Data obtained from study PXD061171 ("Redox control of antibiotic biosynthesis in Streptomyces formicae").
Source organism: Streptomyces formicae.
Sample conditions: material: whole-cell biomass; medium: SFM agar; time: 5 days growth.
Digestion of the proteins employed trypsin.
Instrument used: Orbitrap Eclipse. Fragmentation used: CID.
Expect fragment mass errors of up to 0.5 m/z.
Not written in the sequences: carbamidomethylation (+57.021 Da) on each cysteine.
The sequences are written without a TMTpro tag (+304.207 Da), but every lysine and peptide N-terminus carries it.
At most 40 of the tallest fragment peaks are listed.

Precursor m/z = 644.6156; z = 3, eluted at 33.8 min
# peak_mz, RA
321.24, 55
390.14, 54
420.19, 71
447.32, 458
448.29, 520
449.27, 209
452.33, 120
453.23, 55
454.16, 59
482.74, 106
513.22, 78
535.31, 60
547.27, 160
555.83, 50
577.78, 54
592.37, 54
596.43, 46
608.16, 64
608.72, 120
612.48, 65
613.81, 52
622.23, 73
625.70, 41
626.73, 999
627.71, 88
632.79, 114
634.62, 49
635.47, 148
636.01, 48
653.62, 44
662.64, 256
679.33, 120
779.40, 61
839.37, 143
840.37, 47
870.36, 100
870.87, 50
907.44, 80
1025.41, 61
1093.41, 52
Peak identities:
- y4, 535.31
- y5 +S, 622.23
- y6 +G, 679.33
- y7 +C, 839.37
- y7^2, 420.19
- y9 +GE, 1025.41
- y9^2, 513.22
- b4, 779.40
- b5 +Q, 907.44
- b6^2 +G, 482.74
- b7 +E, 1093.41
- b7^2, 547.27
- y11-18^2, 632.79
- b13-18^2, 870.36
- y7+i, 840.37
Interpretation: NACEQGECGSCTVR
Confidence: 0.90
Modified residues: only the fixed ones
Theoretical neutral mass: 1930.8256 Da
Share of listed intensity explained: 26%
Bonds covered: 7 of 13